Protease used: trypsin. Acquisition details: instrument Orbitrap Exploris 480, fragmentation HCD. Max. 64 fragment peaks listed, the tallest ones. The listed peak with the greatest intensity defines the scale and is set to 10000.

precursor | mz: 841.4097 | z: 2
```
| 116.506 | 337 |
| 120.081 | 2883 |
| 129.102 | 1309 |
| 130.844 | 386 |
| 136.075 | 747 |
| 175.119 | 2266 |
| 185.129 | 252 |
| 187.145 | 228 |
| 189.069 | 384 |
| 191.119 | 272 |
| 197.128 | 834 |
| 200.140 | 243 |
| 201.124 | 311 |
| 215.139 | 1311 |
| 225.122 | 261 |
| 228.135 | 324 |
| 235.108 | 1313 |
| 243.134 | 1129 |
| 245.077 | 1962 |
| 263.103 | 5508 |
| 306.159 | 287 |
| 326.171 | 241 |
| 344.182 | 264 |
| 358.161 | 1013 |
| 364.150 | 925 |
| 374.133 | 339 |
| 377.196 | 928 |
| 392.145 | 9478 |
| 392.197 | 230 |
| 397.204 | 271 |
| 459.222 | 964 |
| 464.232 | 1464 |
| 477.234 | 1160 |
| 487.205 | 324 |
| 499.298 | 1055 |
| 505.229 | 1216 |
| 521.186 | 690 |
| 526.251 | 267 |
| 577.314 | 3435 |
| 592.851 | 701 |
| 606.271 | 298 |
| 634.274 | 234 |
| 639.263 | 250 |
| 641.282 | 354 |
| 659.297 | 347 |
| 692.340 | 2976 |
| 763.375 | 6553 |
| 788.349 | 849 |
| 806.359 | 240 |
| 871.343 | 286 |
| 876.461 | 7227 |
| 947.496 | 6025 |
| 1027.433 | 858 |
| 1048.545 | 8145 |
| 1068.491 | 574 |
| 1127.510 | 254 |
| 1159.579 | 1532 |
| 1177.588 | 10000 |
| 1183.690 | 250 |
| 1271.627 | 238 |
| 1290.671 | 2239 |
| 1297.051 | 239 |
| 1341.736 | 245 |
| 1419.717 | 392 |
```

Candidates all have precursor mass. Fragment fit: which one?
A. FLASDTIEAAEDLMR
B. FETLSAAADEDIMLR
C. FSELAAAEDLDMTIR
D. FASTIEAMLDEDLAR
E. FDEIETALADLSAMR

E, which is FDEIETALADLSAMR. Matched b and y ion counts: 2 for A, 1 for B, 4 for C, 1 for D and 18 for E.

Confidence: almost certain
Marked peaks: {"175.119": "y(1) +R", "306.159": "y(2) +M", "377.196": "y(3) +A", "464.232": "y(4) +S", "577.314": "y(5) +L", "692.340": "y(6) +D", "763.375": "y(7) +A", "876.461": "y(8) +L", "947.496": "y(9) +A", "1048.545": "y(10) +T", "1177.588": "y(11) +E", "1290.671": "y(12) +I", "1419.717": "y(13) +E", "263.103": "b(2) +FD", "392.145": "b(3) +E", "505.229": "b(4) +I", "634.274": "b(5) +E", "806.359": "b(7) +TA", "1159.579": "y(11)-18", "374.133": "b(3)-18", "788.349": "b(7)-18", "235.108": "a(2)", "364.150": "a(3)", "477.234": "a(4)", "185.129": "internal AL", "201.124": "internal LS", "215.139": "internal EI-28", "225.122": "internal EI-18", "243.134": "internal EI", "245.077": "internal DE", "326.171": "internal IET-18", "344.182": "internal IET", "358.161": "internal DEI", "487.205": "internal DEIE", "120.081": "immonium F"}